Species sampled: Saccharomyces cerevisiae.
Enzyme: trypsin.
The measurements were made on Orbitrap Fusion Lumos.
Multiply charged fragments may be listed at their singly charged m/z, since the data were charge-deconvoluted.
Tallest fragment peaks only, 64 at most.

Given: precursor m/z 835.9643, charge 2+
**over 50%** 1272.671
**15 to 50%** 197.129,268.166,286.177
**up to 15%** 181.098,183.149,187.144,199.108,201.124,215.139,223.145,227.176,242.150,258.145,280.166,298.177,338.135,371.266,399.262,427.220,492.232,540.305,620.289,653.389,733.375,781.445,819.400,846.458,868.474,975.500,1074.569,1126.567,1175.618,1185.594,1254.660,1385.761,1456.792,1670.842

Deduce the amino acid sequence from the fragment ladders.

Precursor m/z 835.9643 at 2+ works out to 1669.914 Da neutral mass.

Reading the y ions from the C-terminus, with water plus a proton (19.018) as the start:
y? 492.232: +473.214 = a gap, not read here
y? 620.289: +128.057 = Q
y? 733.375: +113.086 = L/I
y? 846.458: +113.083 = L/I
y? 975.500: +129.042 = E
y? 1074.569: +99.069 = V
y? 1175.618: +101.049 = T
y? 1272.671: +97.053 = P
y? 1385.761: +113.090 = L/I
y? 1456.792: +71.031 = A
Difference between MH+ and the last y ion: 214.13 = possibly L/I + T (order not shown)

b ions in order from the N-terminus, measured from a proton (1.007):
b2 215.139: +214.132 = possibly L/I + T (order not shown)
b3 286.177: +71.038 = A
b4 399.262: +113.085 = L/I

Sequence with mass gaps: (214.132 Da)ALPTVELLQ(473.214 Da). L is written for L/I.

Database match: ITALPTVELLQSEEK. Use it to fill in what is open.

214.132: IT, 214.132 by calculation
473.214: SEEK, 473.212 by calculation
Its calculated mass is 1669.914 Da, and the precursor gives 1669.914.

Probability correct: 0.99
Marked peaks: y4 = 492.232, y5 = 620.289, y6 = 733.375, y7 = 846.458, y8 = 975.500, y9 = 1074.569, y10 = 1175.618, y11 = 1272.671, y12 = 1385.761, y13 = 1456.792, b2 = 215.139, b3 = 286.177, b4 = 399.262, y2-H2O = 258.145, y11-H2O = 1254.660, b2-H2O = 197.129, b3-H2O = 268.166, a2 = 187.144, a4 = 371.266, PT-H2O internal = 181.098, PT internal = 199.108, TV internal = 201.124, LL internal = 227.176, LQ internal = 242.150, PTV-H2O internal = 280.166, PTV internal = 298.177, PTVE internal = 427.220, PTVEL internal = 540.305, PTVELL internal = 653.389